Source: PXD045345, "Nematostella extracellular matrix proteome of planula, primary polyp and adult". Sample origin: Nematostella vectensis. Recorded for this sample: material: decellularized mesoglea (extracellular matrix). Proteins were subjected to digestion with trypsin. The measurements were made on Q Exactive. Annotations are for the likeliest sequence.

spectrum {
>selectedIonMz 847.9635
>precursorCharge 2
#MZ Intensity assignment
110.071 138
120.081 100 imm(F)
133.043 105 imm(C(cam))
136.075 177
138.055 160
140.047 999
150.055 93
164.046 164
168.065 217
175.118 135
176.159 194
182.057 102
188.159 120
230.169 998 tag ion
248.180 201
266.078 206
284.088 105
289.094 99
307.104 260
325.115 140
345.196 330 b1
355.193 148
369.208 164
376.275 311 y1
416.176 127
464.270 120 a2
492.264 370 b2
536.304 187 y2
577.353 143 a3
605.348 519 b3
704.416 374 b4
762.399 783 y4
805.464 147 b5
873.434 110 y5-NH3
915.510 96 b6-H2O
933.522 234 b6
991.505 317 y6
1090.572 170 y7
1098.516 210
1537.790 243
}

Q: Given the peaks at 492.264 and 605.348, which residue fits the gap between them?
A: The residue matching the gap of 113.084 is leucine or isoleucine (L/I), residue mass 113.084.

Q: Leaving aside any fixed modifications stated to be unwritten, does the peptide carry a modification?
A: Yes. Present: a TMT 6/10/11-plex tag on the N-terminus, carbamidomethylation on C9 and a TMT 6/10/11-plex tag on K10.

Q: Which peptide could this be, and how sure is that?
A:
1. [TMT6plex]-DFLVTQPEC[Carbamidomethyl]K[TMT6plex] (confidence 99%)

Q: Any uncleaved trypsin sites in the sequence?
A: No site was missed.

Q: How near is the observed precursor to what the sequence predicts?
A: The calculated m/z comes out at 847.9630, for an error of +0.6 ppm.

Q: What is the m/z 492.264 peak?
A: What appears at m/z 492.264 is b2, namely the first 2 residues (DF), charge 1+.